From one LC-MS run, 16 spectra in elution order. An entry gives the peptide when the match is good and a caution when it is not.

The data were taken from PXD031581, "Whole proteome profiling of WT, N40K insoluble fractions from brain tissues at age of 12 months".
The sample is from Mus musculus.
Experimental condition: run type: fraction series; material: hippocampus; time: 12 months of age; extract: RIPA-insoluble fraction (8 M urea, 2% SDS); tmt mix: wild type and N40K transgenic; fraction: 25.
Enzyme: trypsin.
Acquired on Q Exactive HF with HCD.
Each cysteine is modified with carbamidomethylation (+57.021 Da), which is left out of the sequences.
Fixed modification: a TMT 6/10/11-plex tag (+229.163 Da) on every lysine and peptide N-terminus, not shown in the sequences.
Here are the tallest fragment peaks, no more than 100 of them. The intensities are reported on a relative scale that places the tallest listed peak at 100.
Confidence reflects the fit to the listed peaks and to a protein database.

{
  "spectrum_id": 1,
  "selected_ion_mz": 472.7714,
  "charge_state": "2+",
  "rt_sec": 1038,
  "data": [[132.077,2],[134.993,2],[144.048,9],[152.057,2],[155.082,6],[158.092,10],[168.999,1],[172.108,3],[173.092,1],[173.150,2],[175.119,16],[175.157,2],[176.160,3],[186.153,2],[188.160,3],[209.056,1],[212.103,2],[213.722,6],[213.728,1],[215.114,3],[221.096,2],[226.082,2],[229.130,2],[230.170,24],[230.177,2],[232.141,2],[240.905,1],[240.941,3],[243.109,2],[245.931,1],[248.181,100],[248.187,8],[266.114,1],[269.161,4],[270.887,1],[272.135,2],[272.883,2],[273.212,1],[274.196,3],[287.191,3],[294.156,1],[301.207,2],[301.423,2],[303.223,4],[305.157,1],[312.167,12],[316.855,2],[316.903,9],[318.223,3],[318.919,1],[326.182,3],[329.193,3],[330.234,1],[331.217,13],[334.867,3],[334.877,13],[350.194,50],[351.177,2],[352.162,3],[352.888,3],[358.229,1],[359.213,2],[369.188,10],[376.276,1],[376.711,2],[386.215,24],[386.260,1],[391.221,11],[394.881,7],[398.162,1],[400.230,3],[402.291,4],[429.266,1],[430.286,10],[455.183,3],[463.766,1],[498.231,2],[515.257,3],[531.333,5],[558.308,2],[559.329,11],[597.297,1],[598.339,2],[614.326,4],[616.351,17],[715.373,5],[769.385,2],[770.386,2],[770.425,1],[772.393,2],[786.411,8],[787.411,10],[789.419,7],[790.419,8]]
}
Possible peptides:
1. TVEGPGR, probability 0.95
Monoisotopic mass: 943.5290 Da
Precursor error: -0.8 ppm
Explained intensity: 33%
Cleavages seen: 6 of 6
From protein: Neuroendocrine convertase 1 (Pcsk1, P63239)
Position in protein: 276-282
Order not fixed by the main ion series: none
Peak annotations:
158.092 y1-NH3
175.119 y1
212.103 int. GPG
215.114 y2-NH3
230.170 intact tag
232.141 y2
303.223 a1
312.167 y3-NH3
329.193 y3
331.217 b1
369.188 y4-NH3
386.215 y4
402.291 a2
430.286 b2
463.766 precursor-H2O++
498.231 y5-NH3
515.257 y5
531.333 a3
559.329 b3
597.297 y6-NH3
598.339 b4-H2O
614.326 y6
616.351 b4
770.425 b6

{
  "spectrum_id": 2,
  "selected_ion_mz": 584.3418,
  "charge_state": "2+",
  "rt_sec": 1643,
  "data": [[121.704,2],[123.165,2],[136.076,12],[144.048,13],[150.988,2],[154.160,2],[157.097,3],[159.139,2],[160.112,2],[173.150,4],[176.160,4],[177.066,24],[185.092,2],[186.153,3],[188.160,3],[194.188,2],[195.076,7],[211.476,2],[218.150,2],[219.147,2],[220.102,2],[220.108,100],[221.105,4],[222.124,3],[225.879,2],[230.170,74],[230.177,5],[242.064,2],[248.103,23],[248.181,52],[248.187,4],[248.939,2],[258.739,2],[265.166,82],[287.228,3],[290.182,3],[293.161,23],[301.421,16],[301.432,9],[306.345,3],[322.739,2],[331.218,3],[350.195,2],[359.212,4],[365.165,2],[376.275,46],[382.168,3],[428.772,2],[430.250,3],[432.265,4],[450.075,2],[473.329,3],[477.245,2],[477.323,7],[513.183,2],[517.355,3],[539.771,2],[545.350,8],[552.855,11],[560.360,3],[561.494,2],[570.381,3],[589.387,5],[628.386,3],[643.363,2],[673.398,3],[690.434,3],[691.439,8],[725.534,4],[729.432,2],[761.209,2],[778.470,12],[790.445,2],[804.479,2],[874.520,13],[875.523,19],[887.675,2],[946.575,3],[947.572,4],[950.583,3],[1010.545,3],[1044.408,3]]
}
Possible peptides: not identified

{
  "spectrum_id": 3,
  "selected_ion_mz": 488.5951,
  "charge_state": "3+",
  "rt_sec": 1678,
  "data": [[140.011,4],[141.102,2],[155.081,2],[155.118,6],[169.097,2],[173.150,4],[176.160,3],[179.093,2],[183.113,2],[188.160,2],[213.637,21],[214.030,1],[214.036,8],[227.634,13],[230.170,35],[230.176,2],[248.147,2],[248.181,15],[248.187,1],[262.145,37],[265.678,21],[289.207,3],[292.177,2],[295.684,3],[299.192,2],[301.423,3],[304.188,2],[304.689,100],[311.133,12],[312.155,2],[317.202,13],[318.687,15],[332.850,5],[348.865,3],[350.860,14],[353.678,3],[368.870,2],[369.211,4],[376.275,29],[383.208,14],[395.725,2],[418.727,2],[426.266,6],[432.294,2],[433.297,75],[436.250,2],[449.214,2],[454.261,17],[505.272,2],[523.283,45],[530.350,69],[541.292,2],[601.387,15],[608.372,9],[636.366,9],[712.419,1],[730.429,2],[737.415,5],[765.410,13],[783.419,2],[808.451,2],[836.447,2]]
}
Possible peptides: unassigned

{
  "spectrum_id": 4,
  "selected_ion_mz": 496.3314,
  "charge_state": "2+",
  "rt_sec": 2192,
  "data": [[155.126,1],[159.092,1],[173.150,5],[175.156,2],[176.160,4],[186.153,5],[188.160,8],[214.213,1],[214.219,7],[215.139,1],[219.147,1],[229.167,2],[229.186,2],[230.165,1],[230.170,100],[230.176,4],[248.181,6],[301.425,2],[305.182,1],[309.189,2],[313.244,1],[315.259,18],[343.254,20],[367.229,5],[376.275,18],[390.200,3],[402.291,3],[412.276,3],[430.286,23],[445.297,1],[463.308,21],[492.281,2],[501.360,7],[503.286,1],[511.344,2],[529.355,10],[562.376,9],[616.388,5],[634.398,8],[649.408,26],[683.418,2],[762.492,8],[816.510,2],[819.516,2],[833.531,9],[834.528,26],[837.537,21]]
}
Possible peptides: none found

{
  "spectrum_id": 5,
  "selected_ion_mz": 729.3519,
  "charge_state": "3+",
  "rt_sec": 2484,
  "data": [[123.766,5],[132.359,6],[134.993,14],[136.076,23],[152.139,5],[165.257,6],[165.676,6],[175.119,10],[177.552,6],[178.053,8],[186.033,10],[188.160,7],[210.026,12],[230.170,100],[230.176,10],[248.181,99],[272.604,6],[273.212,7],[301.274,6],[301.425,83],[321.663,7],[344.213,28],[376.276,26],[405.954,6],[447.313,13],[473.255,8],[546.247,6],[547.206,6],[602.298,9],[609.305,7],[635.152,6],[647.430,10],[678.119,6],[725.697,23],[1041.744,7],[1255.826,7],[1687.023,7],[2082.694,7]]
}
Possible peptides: not identified

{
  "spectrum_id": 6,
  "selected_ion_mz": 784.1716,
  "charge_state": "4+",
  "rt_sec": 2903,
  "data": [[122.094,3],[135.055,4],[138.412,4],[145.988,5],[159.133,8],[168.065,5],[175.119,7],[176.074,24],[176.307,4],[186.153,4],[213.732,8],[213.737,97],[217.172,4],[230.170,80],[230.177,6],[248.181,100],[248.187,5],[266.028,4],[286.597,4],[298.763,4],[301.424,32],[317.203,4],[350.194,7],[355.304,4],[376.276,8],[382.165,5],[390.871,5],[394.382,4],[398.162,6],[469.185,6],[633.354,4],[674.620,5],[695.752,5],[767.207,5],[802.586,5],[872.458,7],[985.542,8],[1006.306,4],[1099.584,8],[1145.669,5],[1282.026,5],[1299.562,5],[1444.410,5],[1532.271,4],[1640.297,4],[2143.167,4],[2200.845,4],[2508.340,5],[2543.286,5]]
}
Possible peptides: no confident match

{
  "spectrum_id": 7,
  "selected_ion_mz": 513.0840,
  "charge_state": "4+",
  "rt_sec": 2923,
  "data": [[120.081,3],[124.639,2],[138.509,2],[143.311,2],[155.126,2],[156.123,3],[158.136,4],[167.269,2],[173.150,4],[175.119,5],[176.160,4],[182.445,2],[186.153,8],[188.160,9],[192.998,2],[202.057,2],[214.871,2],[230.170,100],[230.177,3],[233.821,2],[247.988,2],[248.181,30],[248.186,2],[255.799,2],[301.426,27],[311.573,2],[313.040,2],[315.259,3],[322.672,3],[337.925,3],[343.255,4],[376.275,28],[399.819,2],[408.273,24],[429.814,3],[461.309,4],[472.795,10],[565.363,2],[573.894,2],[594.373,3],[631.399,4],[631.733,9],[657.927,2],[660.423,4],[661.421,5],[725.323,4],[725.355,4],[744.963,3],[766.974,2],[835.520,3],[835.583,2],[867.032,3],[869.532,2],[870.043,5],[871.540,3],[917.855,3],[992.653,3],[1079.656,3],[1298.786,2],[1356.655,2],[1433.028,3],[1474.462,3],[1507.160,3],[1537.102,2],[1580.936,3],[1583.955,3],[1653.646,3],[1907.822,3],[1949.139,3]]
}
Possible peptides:
1. LKDELASTKK, probability 0.90
Monoisotopic mass: 2048.3017 Da
Precursor error: +2.5 ppm
Explained intensity: 43%
Cleavages seen: 6 of 9
From protein: B-cell receptor-associated protein 31 (Bcap31, Q61335)
Position in protein: 190-199
Order not fixed by the main ion series: K2-D3, S7-K9
Peak annotations:
230.170 intact tag
315.259 a1
343.255 b1
376.275 y1
408.273 b3++
461.309 y4++
472.795 b4++
992.653 y5
1298.786 b8-H2O

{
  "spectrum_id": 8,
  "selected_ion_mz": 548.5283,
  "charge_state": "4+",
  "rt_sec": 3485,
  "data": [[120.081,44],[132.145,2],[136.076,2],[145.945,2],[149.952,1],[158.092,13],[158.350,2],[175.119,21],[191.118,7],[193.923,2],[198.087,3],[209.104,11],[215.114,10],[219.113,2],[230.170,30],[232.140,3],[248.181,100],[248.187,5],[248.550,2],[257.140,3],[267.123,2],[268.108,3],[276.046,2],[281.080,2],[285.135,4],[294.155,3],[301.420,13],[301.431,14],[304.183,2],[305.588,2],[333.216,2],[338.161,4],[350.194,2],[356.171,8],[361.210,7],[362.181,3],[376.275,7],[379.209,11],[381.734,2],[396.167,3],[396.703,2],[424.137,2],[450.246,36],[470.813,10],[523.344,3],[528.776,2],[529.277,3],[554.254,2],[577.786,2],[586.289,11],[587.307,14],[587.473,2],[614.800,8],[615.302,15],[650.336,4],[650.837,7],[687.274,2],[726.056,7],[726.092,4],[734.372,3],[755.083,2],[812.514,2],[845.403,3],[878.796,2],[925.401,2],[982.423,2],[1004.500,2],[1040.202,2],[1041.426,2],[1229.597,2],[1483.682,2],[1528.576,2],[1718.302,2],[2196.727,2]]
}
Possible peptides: not identified

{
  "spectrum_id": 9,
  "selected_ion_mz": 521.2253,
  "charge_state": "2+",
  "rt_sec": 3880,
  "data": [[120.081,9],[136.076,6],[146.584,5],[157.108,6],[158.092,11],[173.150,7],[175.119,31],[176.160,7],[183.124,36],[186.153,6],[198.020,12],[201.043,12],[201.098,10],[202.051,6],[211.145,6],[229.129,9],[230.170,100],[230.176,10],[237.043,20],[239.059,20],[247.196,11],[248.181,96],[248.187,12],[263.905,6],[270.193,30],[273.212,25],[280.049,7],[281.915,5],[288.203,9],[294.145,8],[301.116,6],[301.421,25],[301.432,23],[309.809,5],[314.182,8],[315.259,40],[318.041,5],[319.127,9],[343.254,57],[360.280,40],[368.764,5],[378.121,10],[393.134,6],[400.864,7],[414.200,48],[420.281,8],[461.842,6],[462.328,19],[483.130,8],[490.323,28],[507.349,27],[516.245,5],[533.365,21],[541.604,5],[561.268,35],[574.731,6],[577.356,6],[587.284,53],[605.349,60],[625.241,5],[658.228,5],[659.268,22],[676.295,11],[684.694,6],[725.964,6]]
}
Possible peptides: none found

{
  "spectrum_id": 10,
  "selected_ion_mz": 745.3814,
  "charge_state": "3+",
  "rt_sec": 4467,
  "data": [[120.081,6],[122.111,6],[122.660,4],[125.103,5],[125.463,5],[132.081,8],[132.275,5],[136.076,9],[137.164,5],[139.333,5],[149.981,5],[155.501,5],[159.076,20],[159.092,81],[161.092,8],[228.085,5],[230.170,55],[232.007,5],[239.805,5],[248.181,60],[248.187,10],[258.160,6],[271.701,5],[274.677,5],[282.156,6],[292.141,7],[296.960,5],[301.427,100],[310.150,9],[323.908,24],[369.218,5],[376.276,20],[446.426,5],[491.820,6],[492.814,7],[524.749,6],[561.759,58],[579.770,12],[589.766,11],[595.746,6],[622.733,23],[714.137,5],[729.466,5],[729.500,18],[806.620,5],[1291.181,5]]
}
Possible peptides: unidentified

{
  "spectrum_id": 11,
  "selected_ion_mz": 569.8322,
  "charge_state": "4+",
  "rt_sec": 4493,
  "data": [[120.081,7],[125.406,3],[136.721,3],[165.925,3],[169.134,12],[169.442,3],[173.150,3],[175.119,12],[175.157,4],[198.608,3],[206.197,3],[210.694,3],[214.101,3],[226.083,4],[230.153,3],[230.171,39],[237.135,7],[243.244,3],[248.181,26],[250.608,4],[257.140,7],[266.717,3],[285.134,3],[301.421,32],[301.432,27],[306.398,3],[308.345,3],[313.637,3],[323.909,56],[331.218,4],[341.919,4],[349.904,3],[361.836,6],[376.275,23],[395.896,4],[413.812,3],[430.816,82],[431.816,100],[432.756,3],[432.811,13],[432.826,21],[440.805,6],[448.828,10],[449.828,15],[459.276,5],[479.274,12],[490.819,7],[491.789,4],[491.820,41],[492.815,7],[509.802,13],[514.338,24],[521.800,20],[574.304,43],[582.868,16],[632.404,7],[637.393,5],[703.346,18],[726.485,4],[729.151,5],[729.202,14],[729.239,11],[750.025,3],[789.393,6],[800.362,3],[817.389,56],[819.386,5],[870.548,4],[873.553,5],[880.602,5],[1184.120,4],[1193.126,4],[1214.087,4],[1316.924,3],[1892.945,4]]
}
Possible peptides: no confident match

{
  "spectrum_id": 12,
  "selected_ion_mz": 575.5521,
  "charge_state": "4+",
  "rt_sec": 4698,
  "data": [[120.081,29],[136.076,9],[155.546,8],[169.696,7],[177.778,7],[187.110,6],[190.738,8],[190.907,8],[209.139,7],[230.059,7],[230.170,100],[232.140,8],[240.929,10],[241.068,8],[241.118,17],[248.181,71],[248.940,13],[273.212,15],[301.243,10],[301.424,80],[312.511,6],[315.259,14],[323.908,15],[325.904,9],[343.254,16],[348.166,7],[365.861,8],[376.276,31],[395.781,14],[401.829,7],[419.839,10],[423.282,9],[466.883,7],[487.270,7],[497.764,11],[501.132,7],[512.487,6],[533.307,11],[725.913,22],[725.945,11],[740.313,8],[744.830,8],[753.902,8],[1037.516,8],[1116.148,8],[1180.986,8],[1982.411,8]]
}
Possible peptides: no peptide assigned

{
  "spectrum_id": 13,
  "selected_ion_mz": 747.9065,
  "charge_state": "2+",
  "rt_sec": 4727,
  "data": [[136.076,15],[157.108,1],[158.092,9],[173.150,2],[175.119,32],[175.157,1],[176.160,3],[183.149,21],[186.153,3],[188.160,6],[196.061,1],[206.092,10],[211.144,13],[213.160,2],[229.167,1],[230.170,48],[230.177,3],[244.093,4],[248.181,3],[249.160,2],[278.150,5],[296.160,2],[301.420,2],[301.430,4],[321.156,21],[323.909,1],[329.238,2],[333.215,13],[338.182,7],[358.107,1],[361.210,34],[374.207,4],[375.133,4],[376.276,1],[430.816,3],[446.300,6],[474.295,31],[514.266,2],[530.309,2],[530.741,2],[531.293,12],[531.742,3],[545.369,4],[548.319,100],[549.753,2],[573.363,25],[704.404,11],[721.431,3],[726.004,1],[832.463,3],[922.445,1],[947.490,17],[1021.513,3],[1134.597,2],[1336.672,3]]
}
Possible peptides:
1. MLVMQDPIYR, probability 0.99
Monoisotopic mass: 1493.7937 Da
Precursor error: +3.2 ppm
Explained intensity: 86%
Cleavages seen: 8 of 9
From protein: Carboxyl-terminal PDZ ligand of neuronal nitric oxide synthase protein (Nos1ap, Q9D3A8)
Position in protein: 101-110
Order not fixed by the main ion series: P7-I8
Peak annotations:
136.076 imm. Y
157.108 y1-H2O
158.092 y1-NH3
175.119 y1
183.149 int. PI-CO
211.144 int. PI
213.160 int. LV
230.170 intact tag
244.093 int. QD
321.156 y2-NH3
333.215 a1
338.182 y2
361.210 b1
374.207 int. PIY
375.133 int. MQD
446.300 a2
474.295 b2
530.309 y4-H2O
531.293 y4-NH3
545.369 a3
548.319 y4
573.363 b3
704.404 b4
832.463 b5
922.445 y7
947.490 b6
1021.513 y8
1134.597 y9

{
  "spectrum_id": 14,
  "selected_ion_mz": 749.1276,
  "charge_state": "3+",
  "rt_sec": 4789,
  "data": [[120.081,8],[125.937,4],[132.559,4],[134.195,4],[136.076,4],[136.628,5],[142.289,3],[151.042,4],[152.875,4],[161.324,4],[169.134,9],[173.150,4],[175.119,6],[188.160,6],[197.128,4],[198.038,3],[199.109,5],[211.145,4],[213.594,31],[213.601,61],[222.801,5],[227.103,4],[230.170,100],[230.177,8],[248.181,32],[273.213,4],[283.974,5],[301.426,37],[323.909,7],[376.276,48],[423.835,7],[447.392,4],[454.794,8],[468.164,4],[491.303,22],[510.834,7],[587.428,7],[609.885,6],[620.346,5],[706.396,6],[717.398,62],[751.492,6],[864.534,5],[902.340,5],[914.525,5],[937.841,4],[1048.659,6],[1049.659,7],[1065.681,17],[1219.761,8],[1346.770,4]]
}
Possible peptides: not identified

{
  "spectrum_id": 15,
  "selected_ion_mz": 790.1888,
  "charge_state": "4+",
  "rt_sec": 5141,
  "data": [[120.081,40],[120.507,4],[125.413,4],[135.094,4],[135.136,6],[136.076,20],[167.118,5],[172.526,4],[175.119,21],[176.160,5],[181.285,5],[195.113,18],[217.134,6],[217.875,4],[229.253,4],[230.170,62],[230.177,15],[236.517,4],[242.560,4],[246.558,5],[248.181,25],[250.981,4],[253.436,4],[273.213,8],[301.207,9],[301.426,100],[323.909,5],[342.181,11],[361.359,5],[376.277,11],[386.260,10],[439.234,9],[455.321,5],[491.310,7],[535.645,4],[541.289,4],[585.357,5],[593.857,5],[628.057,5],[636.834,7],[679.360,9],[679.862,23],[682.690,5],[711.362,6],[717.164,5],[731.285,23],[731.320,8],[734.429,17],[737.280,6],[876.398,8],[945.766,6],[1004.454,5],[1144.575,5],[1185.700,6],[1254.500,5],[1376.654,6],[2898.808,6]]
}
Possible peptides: unidentified

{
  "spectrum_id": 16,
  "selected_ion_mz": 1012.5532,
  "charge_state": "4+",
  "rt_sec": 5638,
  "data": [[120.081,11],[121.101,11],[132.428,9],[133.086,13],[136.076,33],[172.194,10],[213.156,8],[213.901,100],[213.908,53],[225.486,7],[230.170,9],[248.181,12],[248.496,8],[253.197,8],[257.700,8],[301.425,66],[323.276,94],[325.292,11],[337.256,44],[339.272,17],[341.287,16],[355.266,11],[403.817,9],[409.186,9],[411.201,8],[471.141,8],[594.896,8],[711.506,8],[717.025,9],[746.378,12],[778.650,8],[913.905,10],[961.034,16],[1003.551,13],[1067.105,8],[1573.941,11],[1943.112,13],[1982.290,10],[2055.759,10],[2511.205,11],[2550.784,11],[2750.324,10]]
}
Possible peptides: unidentified